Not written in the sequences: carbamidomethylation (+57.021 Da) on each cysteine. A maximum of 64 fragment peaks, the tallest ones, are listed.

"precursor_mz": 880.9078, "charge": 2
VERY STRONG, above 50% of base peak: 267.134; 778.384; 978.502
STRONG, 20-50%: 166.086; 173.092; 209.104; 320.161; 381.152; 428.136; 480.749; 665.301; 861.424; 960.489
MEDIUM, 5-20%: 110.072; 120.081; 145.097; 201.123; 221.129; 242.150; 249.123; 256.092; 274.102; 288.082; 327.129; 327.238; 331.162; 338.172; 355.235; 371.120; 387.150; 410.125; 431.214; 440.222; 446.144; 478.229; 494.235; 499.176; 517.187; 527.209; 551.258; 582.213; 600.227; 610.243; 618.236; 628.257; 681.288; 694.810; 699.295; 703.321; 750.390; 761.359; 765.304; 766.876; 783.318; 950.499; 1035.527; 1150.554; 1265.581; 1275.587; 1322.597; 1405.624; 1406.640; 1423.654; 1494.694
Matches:
- HAGDLGNITVGDDGTATF - very high, 99%
Mods: none
Formula: C74H113N21O29
Intensity explained: 78%
Bonds covered: 15 of 17
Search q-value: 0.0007
Taxon: Arabidopsis thaliana
Termini: one end was not made by the enzyme
Order taken from the database: H1-A2, G3-D4
Matched peaks:
166.086 y_1+ +F
267.134 y_2+ +T
338.172 y_3+ +A
783.318 y_8+
209.104 b_2+ +HA
381.152 b_4+ +GD
494.235 b_5+ +L
551.258 b_6+ +G
665.301 b_7+ +N
778.384 b_8+ +I
440.222 b_9++ +T
978.502 b_10+ +V
1035.527 b_11+ +G
1150.554 b_12+ +D
1265.581 b_13+ +D
1322.597 b_14+ +G
1423.654 b_15+ +T
1494.694 b_16+ +A
249.123 y_2-H2O+
320.161 y_3-H2O+
478.229 y_5-H2O+
765.304 y_8-H2O+
761.359 b_8-NH3+
861.424 b_9-H2O+
431.214 b_9-H2O++
960.489 b_10-H2O+
480.749 b_10-H2O++
1405.624 b_15-H2O+
703.321 b_15-H2O++
750.390 a_8+
145.097 int. TA-CO
173.092 int. TA
201.123 int. TV
256.092 int. DGT-H2O
274.102 int. DGT
288.082 int. GDD
331.162 int. GTAT
387.150 int. VGDD
110.072 imm H
120.081 imm F
1406.640 b_15-H2O+ isotope

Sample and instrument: Taxon: Arabidopsis thaliana. The sample: material: anthers; time: flower stage 12-15; genotype: QQS overexpression (35S:QQS-Flag); extract: anti-FLAG immunoprecipitation. Protease used: trypsin. Precursors were fragmented using HCD; instrument: LTQ.